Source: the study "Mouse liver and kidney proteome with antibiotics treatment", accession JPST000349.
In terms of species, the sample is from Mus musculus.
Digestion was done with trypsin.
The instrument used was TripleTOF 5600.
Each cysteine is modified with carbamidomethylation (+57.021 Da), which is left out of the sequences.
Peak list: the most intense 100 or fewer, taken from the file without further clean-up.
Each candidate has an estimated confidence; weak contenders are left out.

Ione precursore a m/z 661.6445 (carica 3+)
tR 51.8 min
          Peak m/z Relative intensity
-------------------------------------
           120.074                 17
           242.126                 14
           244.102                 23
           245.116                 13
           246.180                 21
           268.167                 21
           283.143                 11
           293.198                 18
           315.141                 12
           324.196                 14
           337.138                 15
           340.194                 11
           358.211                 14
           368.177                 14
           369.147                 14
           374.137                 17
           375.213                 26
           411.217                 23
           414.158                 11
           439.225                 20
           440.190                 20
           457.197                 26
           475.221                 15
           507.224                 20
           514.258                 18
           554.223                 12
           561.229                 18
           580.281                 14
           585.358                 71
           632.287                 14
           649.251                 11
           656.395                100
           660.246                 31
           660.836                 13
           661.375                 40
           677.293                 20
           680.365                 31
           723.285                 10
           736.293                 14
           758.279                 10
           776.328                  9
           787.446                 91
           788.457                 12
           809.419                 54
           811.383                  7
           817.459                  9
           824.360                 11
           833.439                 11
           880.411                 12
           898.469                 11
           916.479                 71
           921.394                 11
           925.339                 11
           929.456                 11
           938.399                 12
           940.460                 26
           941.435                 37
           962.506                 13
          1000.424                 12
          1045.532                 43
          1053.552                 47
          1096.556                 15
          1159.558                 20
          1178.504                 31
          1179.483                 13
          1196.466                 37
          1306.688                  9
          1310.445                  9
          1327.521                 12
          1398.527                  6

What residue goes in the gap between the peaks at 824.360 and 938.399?
For a gap of 114.039, the match is asparagine (N), with residue mass 114.043.

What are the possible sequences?
AANEAGYFNEEMAPIEVK
Probability: 99%

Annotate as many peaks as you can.
y(2) at 246.180, y(5) at 585.358, y(6) at 656.395, y(7) at 787.446, y(8) at 916.479, y(9) at 1045.532, y(10) at 1159.558, y(10)++ at 580.281, b(5) at 457.197, b(7) at 677.293, b(8) at 824.360, b(9) at 938.399, b(11) at 1196.466, b(12) at 1327.521, y(8)-H2O at 898.469, y(9)-H2O++ at 514.258, b(4)-NH3 at 369.147, internal-YFNE at 554.223